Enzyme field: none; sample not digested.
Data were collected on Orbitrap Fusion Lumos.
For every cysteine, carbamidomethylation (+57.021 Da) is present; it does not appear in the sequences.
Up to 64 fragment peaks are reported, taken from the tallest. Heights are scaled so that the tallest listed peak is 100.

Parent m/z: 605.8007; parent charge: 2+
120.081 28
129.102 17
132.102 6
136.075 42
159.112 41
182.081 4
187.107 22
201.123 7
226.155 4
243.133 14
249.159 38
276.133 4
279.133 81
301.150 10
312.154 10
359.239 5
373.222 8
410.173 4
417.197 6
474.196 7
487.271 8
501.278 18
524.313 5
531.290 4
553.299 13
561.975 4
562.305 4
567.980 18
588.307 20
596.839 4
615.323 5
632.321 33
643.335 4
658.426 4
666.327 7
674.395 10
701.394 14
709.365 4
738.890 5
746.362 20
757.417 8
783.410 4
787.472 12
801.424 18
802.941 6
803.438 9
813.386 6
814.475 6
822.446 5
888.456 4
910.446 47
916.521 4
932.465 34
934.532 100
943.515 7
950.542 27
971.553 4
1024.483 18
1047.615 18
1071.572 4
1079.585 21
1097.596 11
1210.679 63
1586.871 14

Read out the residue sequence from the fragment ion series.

The precursor ion (m/z 605.8007, charge 2+) has a neutral mass of 1209.587 Da.

y ladder (C-terminus first), start = water + proton (19.018):
y1 182.081: +163.063 = Y
y2 279.133: +97.052 = P
y3 410.173: +131.040 = M
y5 666.327: +256.154 = possibly K + Q (order not shown)
y6 813.386: +147.059 = F
y7 910.446: +97.060 = P
y8 1024.483: +114.037 = N
Step from the last y ion to MH+: 186.11 = possibly S + V (order not shown)

b series, reading in from the N-terminus, initial value a proton (1.007):
b2 187.107: +186.100 = possibly S + V (order not shown)
b3 301.150: +114.043 = N
b? 801.424: +500.274 = residues not identified by this step
b? 932.465: +131.041 = M
Step from the last b ion to MH+ less water: 260.12 = possibly L/I + M(+15.99), or P + Y (order not shown)

Sequence with mass gaps: [186.100]NPF[256.154]MPY.

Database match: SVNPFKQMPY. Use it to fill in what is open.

- SV: calculated 186.100, observed 186.100
- KQ: calculated 256.154, observed 256.154
Calculated mass 1209.585 Da; observed 1209.587 Da.

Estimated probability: 99%
Fragment assignments:
* 120.081 = F immonium
* 136.075 = Y immonium
* 159.112 = a2
* 182.081 = y1
* 187.107 = b2
* 279.133 = y2
* 301.150 = b3
* 373.222 = int PFK
* 410.173 = y3
* 501.278 = int PFKQ
* 632.321 = int PFKQM
* 666.327 = y5
* 783.410 = b7-H2O
* 801.424 = b7
* 813.386 = y6
* 910.446 = y7
* 932.465 = b8
* 1024.483 = y8